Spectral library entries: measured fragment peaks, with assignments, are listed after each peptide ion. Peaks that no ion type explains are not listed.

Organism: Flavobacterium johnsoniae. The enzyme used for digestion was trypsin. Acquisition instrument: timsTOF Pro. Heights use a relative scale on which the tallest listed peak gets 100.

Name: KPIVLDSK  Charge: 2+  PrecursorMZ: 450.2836
234.145	8	y2+
310.210	7	int(PIV)
349.172	13	y3+
386.236	12	y7++
438.308	9	b4+
441.274	8	parent-H2O++
462.256	14	y4+
538.324	21	int(PIVLD)
551.396	7	b5+
561.325	29	y5+
625.355	7	int(PIVLDS)
649.392	13	b6-NH3+
666.420	35	b6+
674.409	40	y6+
753.449	16	b7+
771.461	100	y7+
Match confidence: confident, 99%

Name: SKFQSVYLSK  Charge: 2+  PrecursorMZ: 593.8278
234.144	3	y2+
350.172	3	int(SVY)
363.206	4	b3+
510.293	6	y4+
550.307	5	y9++
584.821	3	parent-H2O++
677.368	7	b6+
696.389	12	y6+
824.444	12	y7+
936.481	3	b8-NH3+
953.515	2	b8+
971.511	35	y8+
1186.640	100	parent+
Match confidence: confident, 99%